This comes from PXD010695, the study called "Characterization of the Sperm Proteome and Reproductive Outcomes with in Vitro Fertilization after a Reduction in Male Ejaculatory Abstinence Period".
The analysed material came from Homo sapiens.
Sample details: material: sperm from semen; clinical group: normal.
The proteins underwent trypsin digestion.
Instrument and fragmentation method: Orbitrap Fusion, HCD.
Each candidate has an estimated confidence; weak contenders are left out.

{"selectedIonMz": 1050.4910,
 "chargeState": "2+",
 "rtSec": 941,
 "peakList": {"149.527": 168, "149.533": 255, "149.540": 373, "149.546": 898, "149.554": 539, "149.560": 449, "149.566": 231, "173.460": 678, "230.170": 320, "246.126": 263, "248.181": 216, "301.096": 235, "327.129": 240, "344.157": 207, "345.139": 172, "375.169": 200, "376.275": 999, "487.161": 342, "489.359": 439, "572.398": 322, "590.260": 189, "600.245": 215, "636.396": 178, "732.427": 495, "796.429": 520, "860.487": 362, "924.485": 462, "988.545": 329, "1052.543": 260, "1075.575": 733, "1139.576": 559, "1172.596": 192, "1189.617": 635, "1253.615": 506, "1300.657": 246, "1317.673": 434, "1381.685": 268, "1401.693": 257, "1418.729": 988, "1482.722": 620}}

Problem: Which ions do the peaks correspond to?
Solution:
- cleaved tag, 230.170
- b4-H2O, 327.129
- TQN internal, 344.157
- b4, 345.139
- TC(cam)I internal, 375.169
- y1, 376.275
- b5-H2O, 487.161
- y2, 489.359
- y3-CH4SO, 572.398
- b6-H2O, 600.245
- y3, 636.396
- y4-CH4SO, 732.427
- y4, 796.429
- y5-CH4SO, 860.487
- y5, 924.485
- y6-CH4SO, 988.545
- y6, 1052.543
- y7-CH4SO, 1075.575
- y7, 1139.576
- y8-CH4SO, 1189.617
- y8, 1253.615
- y9-CH4SO, 1317.673
- y9, 1381.685
- y10-CH4SO, 1418.729
- y10, 1482.722

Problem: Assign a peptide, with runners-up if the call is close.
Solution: GEGTC(cam)ITQNSQQC(cam)M(ox)LK(tmt)
Confidence in the match: 99%
Also possible: none in contention

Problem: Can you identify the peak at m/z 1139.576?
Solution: At m/z 1139.576: y7, corresponding to the last 7 residues (SQQCMLK), charge 1+.

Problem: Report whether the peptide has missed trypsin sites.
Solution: None.

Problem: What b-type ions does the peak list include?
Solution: b4.

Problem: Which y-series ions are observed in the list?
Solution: y1, y2, y3, y4, y5, y6, y7, y8, y9 and y10.